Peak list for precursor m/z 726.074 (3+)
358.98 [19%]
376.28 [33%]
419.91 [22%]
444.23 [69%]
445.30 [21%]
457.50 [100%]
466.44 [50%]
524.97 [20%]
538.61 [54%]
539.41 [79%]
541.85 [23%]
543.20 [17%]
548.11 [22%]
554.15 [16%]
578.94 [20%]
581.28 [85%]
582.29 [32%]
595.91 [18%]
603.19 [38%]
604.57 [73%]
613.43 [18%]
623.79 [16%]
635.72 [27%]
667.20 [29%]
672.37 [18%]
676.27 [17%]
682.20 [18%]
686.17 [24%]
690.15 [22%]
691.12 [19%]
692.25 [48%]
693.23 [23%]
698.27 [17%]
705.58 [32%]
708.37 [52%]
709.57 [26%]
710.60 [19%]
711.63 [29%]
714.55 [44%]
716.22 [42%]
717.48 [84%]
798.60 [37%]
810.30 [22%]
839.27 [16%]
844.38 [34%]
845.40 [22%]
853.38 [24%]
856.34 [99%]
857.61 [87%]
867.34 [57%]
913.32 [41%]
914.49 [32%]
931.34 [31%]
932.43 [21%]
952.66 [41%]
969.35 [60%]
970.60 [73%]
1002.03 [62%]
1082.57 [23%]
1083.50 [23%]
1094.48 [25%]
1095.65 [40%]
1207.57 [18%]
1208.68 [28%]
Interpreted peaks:
| m/z | ion |
|---|---|
| 444.23 | y4 |
| 445.30 | y4 iso1 |
| 541.85 | y9^2 |
| 581.28 | y5 |
| 582.29 | y5 iso1 |
| 603.19 | b4 |
| 604.57 | b9^2 |
| 623.79 | y10^2 |
| 667.20 | y11^2 |
| 698.27 | b5-H2O |
| 716.22 | b5 |
| 798.60 | b12^2 |
| 844.38 | b6 |
| 845.40 | b6 iso1 |
| 856.34 | y7 |
| 867.34 | b13^2 |
| 931.34 | b7 |
| 932.43 | b7 iso1 |
| 969.35 | y8 |
| 1002.03 | b16^2 |
| 1082.57 | y9 |
| 1094.48 | b8 |
| 1207.57 | b9 |
Candidate sequences:
  [TMT6plex]-TQSGLQSYLLQFHGLVR (very high, 99%)
Modifications: a TMT 6/10/11-plex tag on the N-terminus; Theoretical neutral mass: 2175.2003 Da; Protein match: Endothelial protein C receptor (PROCR, Q9UNN8); Organism: Homo sapiens; Precursor neutral mass: 2175.200 Da

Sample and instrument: Derived from Homo sapiens. Conditions of this sample: material: cells (streptavidin-enriched proximity-labeled proteins); genotype: doxycycline-inducible AT1R-APEX overexpression; extract: biotin-streptavidin enrichment; method: TMT multiplexed labeling, Orbitrap. The proteins had been digested by trypsin. The peptide ions were fragmented by CID. Low-resolution MS/MS; allow 0.5 m/z on fragment masses.